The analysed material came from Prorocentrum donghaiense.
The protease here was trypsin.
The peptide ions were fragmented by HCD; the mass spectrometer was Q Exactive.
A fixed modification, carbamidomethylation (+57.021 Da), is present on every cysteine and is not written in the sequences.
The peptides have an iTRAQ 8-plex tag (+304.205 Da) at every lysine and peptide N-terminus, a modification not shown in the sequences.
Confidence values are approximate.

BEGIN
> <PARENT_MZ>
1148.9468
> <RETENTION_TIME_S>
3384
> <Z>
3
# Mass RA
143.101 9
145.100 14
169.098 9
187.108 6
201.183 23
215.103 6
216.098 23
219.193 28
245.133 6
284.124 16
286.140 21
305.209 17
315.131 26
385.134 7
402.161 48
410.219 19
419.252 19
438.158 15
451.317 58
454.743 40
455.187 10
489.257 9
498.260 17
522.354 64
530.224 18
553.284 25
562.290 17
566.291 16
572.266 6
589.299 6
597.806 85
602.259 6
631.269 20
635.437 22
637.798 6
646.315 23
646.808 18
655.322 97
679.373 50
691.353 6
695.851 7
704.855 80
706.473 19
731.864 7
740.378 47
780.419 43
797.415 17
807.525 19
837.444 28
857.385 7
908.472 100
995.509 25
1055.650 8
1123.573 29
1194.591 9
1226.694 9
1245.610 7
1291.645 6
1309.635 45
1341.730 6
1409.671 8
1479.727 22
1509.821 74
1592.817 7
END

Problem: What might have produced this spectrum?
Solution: NM(ox)ITGASQADVALIMVPADGNFTTAIAK (prob. 99%)

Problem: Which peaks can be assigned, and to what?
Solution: internal PA 169.098; internal DV-CO 187.108; internal DV 215.103; internal SQ 216.098; internal IM 245.133; internal PAD 284.124; internal ADV 286.140; internal QAD 315.131; internal SQAD 402.161; b1 419.252; y1 451.317; internal PADGN 455.187; y2 522.354; b2 566.291; internal PADGNF 602.259; y3 635.437; b3 679.373; y4 706.473; b4 780.419; y5 807.525; b5 837.444; b6 908.472; b7 995.509; y7 1055.650; b8 1123.573; b9 1194.591; y9 1226.694; b10-H2O 1291.645; b10 1309.635; y10 1341.730; b12 1479.727; y12 1509.821; b13 1592.817

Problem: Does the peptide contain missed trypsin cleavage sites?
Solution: None were missed.